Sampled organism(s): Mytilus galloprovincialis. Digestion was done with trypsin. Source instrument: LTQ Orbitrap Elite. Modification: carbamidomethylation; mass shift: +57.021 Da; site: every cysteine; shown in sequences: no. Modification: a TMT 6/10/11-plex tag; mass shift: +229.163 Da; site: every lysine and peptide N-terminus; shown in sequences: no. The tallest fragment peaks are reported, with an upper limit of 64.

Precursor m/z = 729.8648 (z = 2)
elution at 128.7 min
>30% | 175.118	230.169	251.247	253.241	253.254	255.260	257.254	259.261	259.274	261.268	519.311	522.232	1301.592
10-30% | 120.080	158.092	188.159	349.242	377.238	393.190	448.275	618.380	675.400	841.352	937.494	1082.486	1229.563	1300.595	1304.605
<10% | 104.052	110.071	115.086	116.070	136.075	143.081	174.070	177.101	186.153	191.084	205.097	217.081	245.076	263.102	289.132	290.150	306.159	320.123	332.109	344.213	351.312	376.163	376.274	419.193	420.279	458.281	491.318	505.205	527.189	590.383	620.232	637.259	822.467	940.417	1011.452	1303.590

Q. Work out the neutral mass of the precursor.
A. 1457.715 Da, calculated as (m/z − 1.00728) × 2.

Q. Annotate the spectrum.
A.
ion	m/z
y1	175.118
y2	306.159
y3	393.190
y4	522.232
y5	637.259
y7	841.352
y8	940.417
y9	1011.452
y10	1082.486
b1	377.238
b2	448.275
b3	519.311
b4	618.380
b5	675.400
b6	822.467
b7	937.494
y1-NH3	158.092
y2-NH3	289.132
y3-NH3	376.163
y4-NH3	505.205
y5-NH3	620.232
a1	349.242
a2	420.279
a3	491.318
a4	590.383
int GFD	320.123
int DES	332.109
int VGFD	419.193
imm M	104.052
imm F	120.080
tag ion	230.169

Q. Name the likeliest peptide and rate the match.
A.
#1 FAAVGFDESMR - 99%

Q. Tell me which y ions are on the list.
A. y1, y2, y3, y4, y5, y7, y8, y9 and y10.

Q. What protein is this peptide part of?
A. All-trans-retinol dehydrogenase (NAD+) (MGAL_10B071857, A0A8B6CKL4), residues 196 to 206.